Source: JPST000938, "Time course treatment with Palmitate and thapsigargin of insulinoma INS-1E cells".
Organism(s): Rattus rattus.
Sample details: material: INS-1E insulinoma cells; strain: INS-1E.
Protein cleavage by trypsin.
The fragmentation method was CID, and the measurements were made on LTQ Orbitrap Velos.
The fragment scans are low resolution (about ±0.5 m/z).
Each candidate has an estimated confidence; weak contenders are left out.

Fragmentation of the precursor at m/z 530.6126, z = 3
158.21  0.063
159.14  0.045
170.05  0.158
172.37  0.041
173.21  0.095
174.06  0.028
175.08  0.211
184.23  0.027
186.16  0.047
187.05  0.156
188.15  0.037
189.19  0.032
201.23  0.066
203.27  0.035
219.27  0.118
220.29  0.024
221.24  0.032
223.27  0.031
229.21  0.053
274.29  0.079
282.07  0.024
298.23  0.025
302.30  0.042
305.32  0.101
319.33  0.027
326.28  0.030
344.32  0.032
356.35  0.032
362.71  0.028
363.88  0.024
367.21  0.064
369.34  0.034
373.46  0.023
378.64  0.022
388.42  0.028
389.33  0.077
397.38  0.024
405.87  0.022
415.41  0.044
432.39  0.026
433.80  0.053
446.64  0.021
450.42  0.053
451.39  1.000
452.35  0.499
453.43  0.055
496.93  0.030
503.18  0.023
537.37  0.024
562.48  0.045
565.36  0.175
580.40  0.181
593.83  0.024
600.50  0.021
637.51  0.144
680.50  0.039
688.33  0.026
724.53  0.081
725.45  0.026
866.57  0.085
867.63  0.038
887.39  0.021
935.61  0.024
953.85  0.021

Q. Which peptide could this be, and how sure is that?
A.
1. [+304.2054]-M[+15.9949]IDGESGEK[+304.2054] (prob. 99%)

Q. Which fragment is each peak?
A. 451.39 y1, 580.40 y2, 637.51 y3, 724.53 y4, 565.36 b2, 680.50 b3, 866.57 b5, 433.80 b5++, 562.48 y2-H2O, 725.45 y4 M+1, 867.63 b5 M+1

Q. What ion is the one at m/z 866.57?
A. m/z 866.57 is assigned as b5, that is, the first 5 residues (MIDGE), charge 1+.

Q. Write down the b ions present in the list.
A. b2, b3 and b5.